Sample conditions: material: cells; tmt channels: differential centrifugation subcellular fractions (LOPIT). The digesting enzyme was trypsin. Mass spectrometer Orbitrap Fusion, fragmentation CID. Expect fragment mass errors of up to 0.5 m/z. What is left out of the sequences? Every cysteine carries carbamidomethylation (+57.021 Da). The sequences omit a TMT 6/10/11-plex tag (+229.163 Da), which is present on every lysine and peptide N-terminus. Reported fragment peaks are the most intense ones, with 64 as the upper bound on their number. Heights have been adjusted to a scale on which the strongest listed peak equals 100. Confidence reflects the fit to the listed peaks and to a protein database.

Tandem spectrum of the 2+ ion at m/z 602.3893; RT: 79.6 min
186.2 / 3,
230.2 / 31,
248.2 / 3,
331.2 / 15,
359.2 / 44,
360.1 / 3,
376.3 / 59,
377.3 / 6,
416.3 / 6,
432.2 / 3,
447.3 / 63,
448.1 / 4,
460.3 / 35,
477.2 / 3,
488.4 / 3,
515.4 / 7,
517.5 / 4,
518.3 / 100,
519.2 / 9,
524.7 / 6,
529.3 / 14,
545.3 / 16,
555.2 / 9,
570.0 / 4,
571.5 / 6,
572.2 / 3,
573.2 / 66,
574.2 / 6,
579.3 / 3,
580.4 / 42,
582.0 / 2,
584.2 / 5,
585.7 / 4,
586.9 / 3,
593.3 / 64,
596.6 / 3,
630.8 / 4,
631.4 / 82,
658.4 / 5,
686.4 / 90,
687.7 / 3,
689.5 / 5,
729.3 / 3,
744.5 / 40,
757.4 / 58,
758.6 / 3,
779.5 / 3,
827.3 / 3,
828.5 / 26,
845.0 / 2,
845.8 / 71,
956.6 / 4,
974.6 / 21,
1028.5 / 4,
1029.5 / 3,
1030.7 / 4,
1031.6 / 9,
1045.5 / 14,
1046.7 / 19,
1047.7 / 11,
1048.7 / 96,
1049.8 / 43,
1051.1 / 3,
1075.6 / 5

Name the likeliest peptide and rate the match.
ETLLAAK [very high, 99%]

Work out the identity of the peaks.
376.3	y1
447.3	y2
518.3	y3
631.4	y4
744.5	y5
359.2	b1
460.3	b2
573.2	b3
686.4	b4
757.4	b5
828.5	b6
555.2	b3-H2O
331.2	a1
432.2	a2
545.3	a3
593.3	precursor-H2O++
360.1	b1 iso1
377.3	y1 iso1
448.1	y2 iso1
519.2	y3 iso1
574.2	b3 iso1